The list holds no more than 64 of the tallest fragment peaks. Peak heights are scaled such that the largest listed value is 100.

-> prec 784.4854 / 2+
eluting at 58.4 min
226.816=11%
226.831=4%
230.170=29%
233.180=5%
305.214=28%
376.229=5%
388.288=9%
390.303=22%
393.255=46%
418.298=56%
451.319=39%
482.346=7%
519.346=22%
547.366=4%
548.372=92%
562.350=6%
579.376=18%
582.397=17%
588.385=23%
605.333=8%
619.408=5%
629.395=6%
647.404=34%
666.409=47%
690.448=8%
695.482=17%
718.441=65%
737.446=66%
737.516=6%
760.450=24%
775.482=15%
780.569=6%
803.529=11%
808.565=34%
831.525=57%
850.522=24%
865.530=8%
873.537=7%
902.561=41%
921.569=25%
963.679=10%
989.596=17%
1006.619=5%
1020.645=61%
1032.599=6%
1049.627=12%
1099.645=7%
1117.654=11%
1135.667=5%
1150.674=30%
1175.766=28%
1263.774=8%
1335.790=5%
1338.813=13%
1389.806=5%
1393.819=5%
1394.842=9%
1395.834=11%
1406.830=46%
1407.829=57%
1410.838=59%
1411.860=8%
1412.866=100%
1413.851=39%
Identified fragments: 451.319 y1 +K[TMTpro], 579.376 y2 +Q, 666.409 y3 +S, 737.446 y4 +A, 921.569 y6 +AI, 1049.627 y7 +Q, 1150.674 y8 +T, 418.298 b1 +[TMTpro]-L, 519.346 b2 +T, 647.404 b3 +Q, 718.441 b4 +A, 831.525 b5 +I, 902.561 b6 +A, 989.596 b7 +S, 1117.654 b8 +Q, 562.350 y2-NH3, 1032.599 y7-NH3, 629.395 b3-H2O, 1099.645 b8-H2O, 390.303 a1, 619.408 a3, 690.448 a4, 803.529 a5, 775.482 precursor-H2O²⁺, 305.214 cleaved tag
Rank 1: [TMTpro]-LTQAIASQK[TMTpro]
Estimated probability: 0.99
Elemental formula: C57[13C]14H124N14[15N]4O20
Bonds covered: 8 of 8
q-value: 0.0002
Taxon: Bdellovibrio bacteriovorus
Precursor neutral mass: 1566.956 Da

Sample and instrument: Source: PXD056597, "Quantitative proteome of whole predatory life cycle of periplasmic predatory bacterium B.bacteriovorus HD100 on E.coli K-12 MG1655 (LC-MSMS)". Species of origin: Bdellovibrio bacteriovorus HD100. Recorded for this sample: strain: HD100 and K-12 MG1655; material: cell pellet; genotype: wild type; medium: Ca/HEPES buffer. The digest was prepared with trypsin. Recorded on Orbitrap Fusion Lumos.